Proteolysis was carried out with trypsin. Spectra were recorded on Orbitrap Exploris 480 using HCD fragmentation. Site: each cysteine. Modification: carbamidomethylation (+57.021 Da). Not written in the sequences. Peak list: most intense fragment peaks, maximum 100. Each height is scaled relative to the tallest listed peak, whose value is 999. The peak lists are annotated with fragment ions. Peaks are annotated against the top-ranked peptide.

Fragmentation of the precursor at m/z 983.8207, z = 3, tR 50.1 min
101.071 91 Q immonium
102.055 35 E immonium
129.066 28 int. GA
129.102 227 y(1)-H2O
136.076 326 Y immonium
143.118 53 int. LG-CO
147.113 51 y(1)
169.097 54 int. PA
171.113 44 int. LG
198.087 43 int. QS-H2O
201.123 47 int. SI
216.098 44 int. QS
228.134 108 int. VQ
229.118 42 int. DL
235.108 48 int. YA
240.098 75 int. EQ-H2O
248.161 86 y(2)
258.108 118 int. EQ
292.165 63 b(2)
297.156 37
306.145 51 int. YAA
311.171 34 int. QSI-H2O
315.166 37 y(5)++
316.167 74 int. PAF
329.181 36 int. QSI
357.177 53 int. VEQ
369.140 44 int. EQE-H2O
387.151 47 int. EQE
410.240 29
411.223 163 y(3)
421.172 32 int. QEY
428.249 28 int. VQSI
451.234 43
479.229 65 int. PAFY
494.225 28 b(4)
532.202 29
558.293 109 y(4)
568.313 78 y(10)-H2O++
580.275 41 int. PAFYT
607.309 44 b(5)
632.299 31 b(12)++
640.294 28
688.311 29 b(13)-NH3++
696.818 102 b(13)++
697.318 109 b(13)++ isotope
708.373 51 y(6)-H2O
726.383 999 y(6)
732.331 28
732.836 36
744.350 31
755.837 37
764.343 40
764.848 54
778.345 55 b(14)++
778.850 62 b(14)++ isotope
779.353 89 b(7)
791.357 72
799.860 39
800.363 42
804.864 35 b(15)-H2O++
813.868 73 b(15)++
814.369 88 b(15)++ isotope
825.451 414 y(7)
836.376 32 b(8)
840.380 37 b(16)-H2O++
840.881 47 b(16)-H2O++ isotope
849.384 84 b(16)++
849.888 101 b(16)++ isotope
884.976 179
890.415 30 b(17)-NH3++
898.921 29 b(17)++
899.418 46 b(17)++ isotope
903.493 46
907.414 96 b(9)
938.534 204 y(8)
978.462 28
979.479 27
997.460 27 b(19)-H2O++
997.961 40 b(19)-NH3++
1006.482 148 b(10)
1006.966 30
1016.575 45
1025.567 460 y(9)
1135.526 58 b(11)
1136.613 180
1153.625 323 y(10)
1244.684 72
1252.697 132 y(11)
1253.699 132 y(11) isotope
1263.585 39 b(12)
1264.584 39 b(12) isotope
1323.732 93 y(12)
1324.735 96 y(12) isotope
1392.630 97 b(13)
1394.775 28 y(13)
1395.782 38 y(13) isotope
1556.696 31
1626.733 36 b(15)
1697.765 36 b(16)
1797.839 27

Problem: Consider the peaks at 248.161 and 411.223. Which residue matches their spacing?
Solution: The spacing of 163.062 matches tyrosine (Y), whose residue mass is 163.063.

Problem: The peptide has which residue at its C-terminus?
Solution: That is lysine (K).

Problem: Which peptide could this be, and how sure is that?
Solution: YKSDLGDGAVEQEYAAVQSIVPAFYTK
Conf.: 99%

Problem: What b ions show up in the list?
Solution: b2, b4, b5, b7, b8, b9, b10, b11, b12, b13, b14, b15, b16 and b17.